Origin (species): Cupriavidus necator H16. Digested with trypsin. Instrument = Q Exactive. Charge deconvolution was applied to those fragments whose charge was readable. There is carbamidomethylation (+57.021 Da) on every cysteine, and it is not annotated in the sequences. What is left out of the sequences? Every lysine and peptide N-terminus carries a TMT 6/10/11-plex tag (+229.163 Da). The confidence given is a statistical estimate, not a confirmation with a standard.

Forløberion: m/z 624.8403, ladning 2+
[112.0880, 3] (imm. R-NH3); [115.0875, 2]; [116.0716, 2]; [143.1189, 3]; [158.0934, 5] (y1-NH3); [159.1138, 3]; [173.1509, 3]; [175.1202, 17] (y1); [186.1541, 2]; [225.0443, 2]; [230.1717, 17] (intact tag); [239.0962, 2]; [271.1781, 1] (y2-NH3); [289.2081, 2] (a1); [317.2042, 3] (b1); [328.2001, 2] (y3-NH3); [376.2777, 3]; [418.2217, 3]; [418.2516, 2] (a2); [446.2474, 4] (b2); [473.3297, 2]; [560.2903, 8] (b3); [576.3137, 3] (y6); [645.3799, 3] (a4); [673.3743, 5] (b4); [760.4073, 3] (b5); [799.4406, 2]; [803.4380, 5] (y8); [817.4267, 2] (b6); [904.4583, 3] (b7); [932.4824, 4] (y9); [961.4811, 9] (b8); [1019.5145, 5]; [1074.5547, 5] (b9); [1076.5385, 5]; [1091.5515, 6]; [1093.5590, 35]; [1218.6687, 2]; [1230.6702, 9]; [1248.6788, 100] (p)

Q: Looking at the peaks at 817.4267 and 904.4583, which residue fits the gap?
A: The gap equals 87.0316 and corresponds to serine (S), which has a residue mass of 87.0320.

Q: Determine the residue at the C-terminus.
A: Arginine (R).

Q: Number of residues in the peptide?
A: The peptide is 10 residues long.

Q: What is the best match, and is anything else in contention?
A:
1. SENISGSGIR (firm, 99%)

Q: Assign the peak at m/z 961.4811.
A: The peak at m/z 961.4811 is the ion b8, which here means the first 8 residues (SENISGSG), charge 1+.

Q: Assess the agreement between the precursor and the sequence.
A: Error -1.0 ppm vs. calculated m/z 624.8409.

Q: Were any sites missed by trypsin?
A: It has none.